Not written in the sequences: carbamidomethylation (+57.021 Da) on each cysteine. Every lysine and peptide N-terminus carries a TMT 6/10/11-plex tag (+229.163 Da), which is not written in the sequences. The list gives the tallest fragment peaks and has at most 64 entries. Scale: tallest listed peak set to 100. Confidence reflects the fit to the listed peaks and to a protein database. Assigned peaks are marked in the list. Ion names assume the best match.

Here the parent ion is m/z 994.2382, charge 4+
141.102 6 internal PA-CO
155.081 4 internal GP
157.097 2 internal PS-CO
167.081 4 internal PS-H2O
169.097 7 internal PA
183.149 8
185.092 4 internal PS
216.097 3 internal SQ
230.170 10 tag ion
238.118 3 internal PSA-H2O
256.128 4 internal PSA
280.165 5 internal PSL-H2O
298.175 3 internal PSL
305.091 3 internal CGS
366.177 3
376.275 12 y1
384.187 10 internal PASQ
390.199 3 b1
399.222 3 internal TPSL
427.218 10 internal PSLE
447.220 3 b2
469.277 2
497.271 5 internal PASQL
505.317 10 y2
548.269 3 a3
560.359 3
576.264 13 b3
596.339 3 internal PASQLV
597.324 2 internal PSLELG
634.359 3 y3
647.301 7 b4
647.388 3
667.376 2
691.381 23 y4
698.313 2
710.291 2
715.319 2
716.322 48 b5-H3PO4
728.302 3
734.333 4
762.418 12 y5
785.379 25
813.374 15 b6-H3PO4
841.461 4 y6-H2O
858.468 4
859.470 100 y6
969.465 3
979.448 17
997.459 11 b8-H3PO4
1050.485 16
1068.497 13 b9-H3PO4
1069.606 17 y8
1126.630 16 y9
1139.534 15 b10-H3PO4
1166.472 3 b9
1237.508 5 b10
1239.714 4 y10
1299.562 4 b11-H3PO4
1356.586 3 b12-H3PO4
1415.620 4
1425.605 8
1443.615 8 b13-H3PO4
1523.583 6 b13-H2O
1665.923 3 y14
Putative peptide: CGEAS[+79.9663]PPSAACGSPASQLVATPSLELGPIPAGEEK
Assignment confidence: fair
Could also be: CGEASPPS[+79.9663]AACGSPASQLVATPSLELGPIPAGEEK (speculative)
Source protein: Microtubule-associated protein 1S (MAP1S, Q66K74)
Measured neutral mass: 3972.924 Da

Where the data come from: Sampled organism(s): Homo sapiens. Digested with trypsin. Instrument used: Q Exactive. Multiply charged fragments may be listed at their singly charged m/z, since the data were charge-deconvoluted.